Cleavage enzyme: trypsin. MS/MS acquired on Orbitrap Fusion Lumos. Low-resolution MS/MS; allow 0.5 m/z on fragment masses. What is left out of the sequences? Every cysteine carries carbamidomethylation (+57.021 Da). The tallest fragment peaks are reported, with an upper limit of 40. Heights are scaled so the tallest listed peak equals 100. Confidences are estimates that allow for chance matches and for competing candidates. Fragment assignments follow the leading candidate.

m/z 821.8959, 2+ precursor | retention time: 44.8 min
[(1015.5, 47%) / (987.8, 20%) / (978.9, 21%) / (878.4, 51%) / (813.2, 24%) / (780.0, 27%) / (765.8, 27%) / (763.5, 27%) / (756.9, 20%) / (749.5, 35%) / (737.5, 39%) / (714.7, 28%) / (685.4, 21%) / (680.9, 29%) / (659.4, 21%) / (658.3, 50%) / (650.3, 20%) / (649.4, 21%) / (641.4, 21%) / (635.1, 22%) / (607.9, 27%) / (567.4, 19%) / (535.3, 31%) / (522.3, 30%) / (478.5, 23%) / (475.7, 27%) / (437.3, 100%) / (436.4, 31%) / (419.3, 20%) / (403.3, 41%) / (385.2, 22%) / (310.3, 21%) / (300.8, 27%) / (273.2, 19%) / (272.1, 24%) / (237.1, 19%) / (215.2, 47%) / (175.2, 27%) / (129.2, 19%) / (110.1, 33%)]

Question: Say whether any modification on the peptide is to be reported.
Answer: No modifications to list.

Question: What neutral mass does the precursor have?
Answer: Subtract 1.00728 from the m/z and multiply the result by 2: 1641.777 Da.

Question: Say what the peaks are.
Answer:
175.2 → y1 +R
403.3 → y3 +ID
749.5 → y6 +ACD
878.4 → y7 +E
1015.5 → y8 +H
607.9 → y10 2+ +QA
658.3 → y11 2+ +T
215.2 → b2 +LT
385.2 → y3-H2O
649.4 → y11-H2O 2+
310.3 → b3-H2O
813.2 → p-H2O 2+
110.1 → immonium H

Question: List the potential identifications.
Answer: LTLTQAHEACDIDR (confidence 99%)

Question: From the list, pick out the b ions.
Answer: b2.

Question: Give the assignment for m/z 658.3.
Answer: m/z 658.3: y11 2+, the last 11 residues (TQAHEACDIDR), charge 2+.

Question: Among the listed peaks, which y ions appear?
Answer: y1, y3, y6, y7, y8, y10 and y11.